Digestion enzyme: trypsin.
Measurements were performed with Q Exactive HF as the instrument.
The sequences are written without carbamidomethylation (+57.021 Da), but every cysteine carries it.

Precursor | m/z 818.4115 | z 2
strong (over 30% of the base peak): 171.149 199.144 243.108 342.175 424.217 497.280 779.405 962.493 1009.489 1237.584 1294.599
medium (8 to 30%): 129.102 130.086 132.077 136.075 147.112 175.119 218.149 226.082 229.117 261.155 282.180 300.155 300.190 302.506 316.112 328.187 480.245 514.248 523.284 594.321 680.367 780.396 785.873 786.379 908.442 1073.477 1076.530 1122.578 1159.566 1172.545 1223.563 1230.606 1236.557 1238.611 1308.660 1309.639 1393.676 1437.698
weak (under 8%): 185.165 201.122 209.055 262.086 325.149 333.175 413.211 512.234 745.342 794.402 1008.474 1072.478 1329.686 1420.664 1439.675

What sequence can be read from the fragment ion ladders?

In neutral form, the 2+ precursor at m/z 818.4115 has a mass of 1634.808 Da.

From the C-terminus, the y series, with water plus one proton (19.018) as its origin:
y1 147.112: +128.094 = K
y2 261.155: +114.043 = N
y3 424.217: +163.062 = Y
y4 523.284: +99.067 = V
y5 594.321: +71.037 = A
y7 779.405: +185.084 = a gap (could be A + N, or G + Q, in either order)
y8 908.442: +129.037 = E
y9 1009.489: +101.047 = T
y10 1122.578: +113.089 = L/I
y(n) 1308.660: +186.082 = a gap (could be W, or A + D, or E + G, or S + V, in either order)
y(n) 1437.698: +129.038 = E
How far from the last y ion to MH+? 198.12 = a gap (could be P + T, or V + V, in either order)

Take a proton (1.007) as the start and read the b series from the N-terminus:
b2 199.144: +198.137 = perhaps V + V
b3 328.187: +129.043 = E
b(n) 514.248: +186.061 = a gap (could be W, or A + D, or E + G, in either order)

What the steps support is [gap 198.137]E[gap 186.061]LTE[gap 185.084]AVYNK; they leave the rest open. L is written for L/I.

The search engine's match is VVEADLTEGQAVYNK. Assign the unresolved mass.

198.137: VV, 198.137 by calculation
186.061: AD, 186.064 by calculation
185.084: GQ, 185.080 by calculation
Total: 1634.815 Da calculated, 1634.808 Da from the precursor.

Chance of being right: 99%
Identified fragments: [(129.102, "y1-H2O"), (130.086, "y1-NH3"), (136.075, "Imm-Y"), (147.112, "y1"), (171.149, "a2"), (199.144, "b2"), (201.122, "int. VE-CO"), (229.117, "int. VE"), (261.155, "y2"), (300.155, "int. VEA"), (300.190, "a3"), (316.112, "int. EAD"), (328.187, "b3"), (424.217, "y3"), (514.248, "b5"), (523.284, "y4"), (594.321, "y5"), (779.405, "y7"), (908.442, "y8"), (1009.489, "y9"), (1122.578, "y10"), (1237.584, "y11"), (1308.660, "y12"), (1420.664, "y13-NH3"), (1437.698, "y13")]
Probable co-eluting peptide: NQVAM(+15.99)NPANTVFDAK, charge 2, m/z 818.39; its peaks: y2 218.149, b2 243.108, y3 333.175, b3 342.175, b4 413.211, y4 480.245, y7 794.402, y9 962.493, y10 1076.530, y11 1223.563, y12 1294.599, y13 1393.676